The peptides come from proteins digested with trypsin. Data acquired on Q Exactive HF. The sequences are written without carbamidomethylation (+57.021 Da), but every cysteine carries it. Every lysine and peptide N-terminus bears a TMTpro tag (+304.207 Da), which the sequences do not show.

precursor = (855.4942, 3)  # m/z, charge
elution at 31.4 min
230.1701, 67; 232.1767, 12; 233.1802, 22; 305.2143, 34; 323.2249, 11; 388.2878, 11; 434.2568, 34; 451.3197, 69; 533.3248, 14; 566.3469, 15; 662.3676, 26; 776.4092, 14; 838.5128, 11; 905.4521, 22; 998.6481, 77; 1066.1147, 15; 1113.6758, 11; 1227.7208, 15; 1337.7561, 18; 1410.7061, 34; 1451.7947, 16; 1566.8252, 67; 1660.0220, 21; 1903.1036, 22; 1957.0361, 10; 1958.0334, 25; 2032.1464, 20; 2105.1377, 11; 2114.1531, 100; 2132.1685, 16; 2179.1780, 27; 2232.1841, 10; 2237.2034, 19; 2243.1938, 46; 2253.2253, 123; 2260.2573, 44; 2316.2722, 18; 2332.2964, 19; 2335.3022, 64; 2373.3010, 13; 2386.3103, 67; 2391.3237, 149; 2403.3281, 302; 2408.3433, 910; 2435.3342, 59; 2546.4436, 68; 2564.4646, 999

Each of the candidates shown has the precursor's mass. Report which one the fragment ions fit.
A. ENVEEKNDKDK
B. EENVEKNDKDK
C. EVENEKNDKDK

Chosen: C (EVENEKNDKDK). Matched b and y ions per candidate: 14 for A, 14 for B and 18 for C.

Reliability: 0.99
Fragment matches: 2564.4646 -> precursor, 2114.1531 -> b10, 998.6481 -> y3, 451.3197 -> y1, 1566.8252 -> b8, 305.2143 -> cleaved tag, 434.2568 -> b1, 662.3676 -> b3, 905.4521 -> b5, 1903.1036 -> y8, 1660.0220 -> y6, 2032.1464 -> y9, 1337.7561 -> b6, 1451.7947 -> b7, 1066.1147 -> y10^2, 1227.7208 -> y5, 566.3469 -> y2, 533.3248 -> b2, 776.4092 -> b4, 1113.6758 -> y4